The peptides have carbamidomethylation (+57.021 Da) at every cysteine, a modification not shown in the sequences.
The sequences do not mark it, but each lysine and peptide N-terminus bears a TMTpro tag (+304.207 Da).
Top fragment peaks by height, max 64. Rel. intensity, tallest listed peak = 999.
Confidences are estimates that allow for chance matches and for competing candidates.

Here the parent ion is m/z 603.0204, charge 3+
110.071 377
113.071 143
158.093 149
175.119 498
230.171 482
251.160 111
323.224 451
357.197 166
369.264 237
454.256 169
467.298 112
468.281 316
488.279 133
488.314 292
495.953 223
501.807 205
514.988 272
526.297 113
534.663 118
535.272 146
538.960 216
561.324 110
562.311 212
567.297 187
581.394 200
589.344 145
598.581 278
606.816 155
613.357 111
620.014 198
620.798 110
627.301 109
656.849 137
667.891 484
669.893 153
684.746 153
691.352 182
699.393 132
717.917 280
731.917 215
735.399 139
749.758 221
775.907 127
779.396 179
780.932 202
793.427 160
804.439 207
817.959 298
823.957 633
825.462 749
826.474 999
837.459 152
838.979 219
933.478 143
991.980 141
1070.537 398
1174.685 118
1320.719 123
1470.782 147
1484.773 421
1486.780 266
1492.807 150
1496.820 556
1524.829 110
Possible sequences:
  KHEISMQVAR - high
Modified residues: only the fixed ones | Precursor error: -2.1 ppm | Bonds covered: 7 of 9 | Order not shown by the fragments: S5-M6, V8-A9
Ions assigned: 175.119 -> y(1), 691.352 -> y(6), 804.439 -> y(7), 933.478 -> y(8), 1070.537 -> y(9), 369.264 -> b(1)++, 667.891 -> b(6)++, 731.917 -> b(7)++, 158.093 -> y(1)-NH3, 110.071 -> imm(H)

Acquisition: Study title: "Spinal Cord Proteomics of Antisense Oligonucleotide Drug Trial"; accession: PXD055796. This one is from Homo sapiens. Proteins were cut into peptides with trypsin. Fragmentation was carried out by HCD, with Orbitrap Astral as the instrument.